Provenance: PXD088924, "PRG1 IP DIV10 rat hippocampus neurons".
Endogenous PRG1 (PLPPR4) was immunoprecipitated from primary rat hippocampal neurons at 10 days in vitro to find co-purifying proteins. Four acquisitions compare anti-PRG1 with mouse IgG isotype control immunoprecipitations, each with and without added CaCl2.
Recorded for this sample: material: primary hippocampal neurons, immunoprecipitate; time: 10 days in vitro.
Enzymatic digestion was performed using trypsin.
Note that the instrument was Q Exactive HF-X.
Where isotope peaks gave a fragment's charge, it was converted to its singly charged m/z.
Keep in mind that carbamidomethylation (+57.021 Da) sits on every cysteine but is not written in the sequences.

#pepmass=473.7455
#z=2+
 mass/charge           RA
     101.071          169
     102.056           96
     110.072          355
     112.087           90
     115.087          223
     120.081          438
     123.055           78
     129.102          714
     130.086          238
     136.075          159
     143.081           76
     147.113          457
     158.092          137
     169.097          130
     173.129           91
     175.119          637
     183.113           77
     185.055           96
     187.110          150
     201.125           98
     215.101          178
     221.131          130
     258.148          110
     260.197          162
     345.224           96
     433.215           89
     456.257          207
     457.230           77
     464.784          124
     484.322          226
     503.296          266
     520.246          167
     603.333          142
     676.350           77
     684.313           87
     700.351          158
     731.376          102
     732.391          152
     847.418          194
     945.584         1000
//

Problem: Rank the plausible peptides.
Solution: VDETGNALK
Certainty: high

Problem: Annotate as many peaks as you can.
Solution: 102.056 is imm. E, 129.102 is y1-18, 130.086 is y1-17, 147.113 is y1, 187.110 is a2, 215.101 is b2, 260.197 is y2, 732.391 is y7, 847.418 is y8

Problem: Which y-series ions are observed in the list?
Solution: y1, y2, y7 and y8.

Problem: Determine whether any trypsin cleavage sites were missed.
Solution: Zero missed sites.